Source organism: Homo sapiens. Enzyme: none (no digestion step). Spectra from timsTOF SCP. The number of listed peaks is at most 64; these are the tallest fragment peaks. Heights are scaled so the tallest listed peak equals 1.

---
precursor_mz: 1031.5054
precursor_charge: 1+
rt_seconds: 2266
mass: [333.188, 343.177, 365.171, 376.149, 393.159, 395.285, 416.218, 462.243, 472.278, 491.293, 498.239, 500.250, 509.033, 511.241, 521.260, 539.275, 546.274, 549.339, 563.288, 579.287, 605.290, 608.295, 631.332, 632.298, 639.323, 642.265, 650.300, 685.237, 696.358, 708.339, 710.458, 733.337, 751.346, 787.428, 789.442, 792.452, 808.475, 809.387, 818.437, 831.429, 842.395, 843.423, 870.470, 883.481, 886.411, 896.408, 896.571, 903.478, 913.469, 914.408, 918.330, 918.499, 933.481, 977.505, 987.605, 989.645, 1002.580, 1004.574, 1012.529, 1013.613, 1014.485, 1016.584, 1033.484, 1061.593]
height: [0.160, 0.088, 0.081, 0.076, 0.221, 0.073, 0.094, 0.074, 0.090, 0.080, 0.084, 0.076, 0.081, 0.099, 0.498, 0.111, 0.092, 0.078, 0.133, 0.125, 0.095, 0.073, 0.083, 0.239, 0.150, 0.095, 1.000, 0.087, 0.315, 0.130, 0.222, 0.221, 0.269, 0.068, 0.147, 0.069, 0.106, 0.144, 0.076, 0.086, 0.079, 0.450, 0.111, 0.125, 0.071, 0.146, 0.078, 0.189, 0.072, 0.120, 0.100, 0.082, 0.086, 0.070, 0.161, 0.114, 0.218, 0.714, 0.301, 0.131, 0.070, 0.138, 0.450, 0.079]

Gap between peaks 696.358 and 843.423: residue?
Here the gap is 147.065, a match for phenylalanine (F) with its residue mass of 147.068.

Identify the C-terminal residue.
Residue: valine (V).

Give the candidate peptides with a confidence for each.
GMFGKETYV (99%)

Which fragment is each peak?
b6 at 650.30, b5 at 521.26, y7 at 843.42, y6 at 696.36, b7 at 751.35, b6-H2O at 632.30, b4 at 393.16, b7-H2O at 733.34, int FGK at 333.19, b8-H2O at 896.41, b8 at 914.41, y4 at 511.24, int GKET at 416.22, a4 at 365.17, int FGKE at 462.24, a8 at 886.41

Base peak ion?
That's b6 at m/z 650.300, in other words the first 6 residues (GMFGKE), charge 1+.